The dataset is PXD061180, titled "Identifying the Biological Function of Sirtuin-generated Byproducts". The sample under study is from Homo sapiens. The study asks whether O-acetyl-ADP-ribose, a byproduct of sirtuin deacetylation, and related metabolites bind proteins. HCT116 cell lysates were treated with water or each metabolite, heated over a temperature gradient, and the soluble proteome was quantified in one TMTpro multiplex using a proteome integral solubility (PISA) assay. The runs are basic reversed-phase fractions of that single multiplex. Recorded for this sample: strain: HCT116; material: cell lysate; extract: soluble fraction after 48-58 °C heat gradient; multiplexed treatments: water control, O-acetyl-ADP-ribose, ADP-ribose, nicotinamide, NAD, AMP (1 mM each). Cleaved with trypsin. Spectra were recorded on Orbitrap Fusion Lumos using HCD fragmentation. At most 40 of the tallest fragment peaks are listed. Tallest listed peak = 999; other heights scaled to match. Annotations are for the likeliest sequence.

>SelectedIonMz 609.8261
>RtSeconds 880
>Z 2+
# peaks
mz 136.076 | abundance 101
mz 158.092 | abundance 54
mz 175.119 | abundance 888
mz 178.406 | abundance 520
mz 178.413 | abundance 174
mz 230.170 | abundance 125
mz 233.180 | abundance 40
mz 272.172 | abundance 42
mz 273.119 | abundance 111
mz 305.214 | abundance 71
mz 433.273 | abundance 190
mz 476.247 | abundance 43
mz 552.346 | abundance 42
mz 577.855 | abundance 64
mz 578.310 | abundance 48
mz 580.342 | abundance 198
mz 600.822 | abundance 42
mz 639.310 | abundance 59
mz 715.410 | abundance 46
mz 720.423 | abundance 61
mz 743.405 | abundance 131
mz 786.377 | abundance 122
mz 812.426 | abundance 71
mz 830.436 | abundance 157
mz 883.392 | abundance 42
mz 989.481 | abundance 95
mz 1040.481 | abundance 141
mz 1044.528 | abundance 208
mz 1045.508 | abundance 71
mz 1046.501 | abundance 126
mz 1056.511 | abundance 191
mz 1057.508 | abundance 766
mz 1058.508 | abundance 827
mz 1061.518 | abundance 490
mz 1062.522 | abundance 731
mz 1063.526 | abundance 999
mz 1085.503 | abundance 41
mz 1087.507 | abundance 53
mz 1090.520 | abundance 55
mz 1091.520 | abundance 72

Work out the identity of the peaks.
175.119 -> y1 | 476.247 -> y4 | 639.310 -> y5 | 786.377 -> y6 | 433.273 -> b1 | 580.342 -> b2 | 743.405 -> b3 | 830.436 -> b4 | 1044.528 -> b6 | 158.092 -> y1-NH3 | 273.119 -> y2-NH3 | 812.426 -> b4-H2O | 552.346 -> a2 | 715.410 -> a3 | 600.822 -> precursor-H2O^2+ | 136.076 -> immonium Y | 305.214 -> intact tag

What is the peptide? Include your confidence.
(+304.21)-QFYSVDR
Probability correct: 0.99

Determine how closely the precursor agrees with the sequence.
Theory gives m/z 609.8255; the error is then +0.9 ppm.

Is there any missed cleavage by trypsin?
It has none.

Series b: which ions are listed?
b1, b2, b3, b4 and b6.